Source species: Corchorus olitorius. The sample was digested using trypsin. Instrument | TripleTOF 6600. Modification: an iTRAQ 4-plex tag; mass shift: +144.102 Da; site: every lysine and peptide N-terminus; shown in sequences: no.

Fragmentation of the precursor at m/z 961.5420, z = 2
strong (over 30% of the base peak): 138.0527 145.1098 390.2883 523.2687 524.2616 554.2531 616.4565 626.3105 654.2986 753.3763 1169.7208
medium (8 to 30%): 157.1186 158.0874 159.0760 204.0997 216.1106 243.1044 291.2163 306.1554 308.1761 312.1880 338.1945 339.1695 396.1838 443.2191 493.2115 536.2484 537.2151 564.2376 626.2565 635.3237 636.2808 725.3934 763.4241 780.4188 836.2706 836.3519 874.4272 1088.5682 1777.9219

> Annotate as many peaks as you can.
y1 (291.2163) | y2 (390.2883) | y4 (616.4565) | y9 (1169.7208) | b1 (308.1761) | b4 (523.2687) | b5 (654.2986) | b6 (753.3763) | a5 (626.3105) | a6 (725.3934) | cleaved tag (145.1098)

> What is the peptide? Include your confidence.
YTGGMVPDVNQIIVK
Estimated probability: 0.99

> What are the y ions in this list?
y1, y2, y4 and y9.

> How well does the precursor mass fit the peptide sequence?
Using the theoretical m/z of 961.5366, one obtains an error of +5.6 ppm.